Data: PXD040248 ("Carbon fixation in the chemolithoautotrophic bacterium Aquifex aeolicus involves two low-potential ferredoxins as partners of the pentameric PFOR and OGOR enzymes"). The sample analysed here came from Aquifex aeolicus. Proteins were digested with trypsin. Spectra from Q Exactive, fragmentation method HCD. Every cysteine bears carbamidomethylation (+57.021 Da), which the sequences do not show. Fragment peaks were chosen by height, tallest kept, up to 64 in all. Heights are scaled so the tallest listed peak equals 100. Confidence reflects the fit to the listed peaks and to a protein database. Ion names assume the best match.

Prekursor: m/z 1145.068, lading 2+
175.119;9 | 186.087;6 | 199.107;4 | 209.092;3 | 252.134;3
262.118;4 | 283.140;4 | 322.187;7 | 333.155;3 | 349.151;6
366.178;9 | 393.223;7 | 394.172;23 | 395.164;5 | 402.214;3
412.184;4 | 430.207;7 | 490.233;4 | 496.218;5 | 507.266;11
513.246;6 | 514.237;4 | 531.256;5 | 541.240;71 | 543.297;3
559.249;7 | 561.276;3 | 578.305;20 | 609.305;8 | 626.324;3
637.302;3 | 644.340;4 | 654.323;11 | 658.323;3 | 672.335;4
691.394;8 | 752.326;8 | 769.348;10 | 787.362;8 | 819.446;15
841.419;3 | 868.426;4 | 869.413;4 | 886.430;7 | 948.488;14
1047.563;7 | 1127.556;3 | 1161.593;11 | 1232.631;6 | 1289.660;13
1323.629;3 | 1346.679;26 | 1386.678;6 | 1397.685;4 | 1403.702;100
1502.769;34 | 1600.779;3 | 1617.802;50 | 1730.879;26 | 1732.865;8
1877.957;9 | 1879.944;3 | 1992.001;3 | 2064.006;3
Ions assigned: {"175.119": "y1", "322.187": "y2", "393.223": "y3", "507.266": "y4", "578.305": "y5", "691.394": "y6", "819.446": "y7", "948.488": "y8", "1047.563": "y9", "1161.593": "y10", "1232.631": "y11", "1289.660": "y12", "1346.679": "y13", "1403.702": "y14", "1502.769": "y15", "1617.802": "y16", "1730.879": "y17", "1877.957": "y18", "1992.001": "y19", "412.184": "b4", "559.249": "b5", "672.335": "b6", "787.362": "b7", "886.430": "b8", "561.276": "y5-NH3", "1386.678": "y14-NH3", "1600.779": "y16-NH3", "209.092": "b2-H2O", "394.172": "b4-H2O", "541.240": "b5-H2O", "654.323": "b6-H2O", "769.348": "b7-H2O", "868.426": "b8-H2O", "1323.629": "b14-H2O", "199.107": "a2", "531.256": "a5", "644.340": "a6", "186.087": "int. AN", "262.118": "int. NF", "283.140": "int. PAN", "333.155": "int. ANF", "430.207": "int. PANF", "490.233": "int. NFLD", "658.323": "int. PANFLD"}
Possible identities:
#1 EPANFLDVGGGANVEQIANAFR	confident
PTMs: none | Elemental formula: C100H153N29O33 | Explained intensity: 86% | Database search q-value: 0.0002 | Organism: Aquifex aeolicus | Cleavage: one end was not made by the enzyme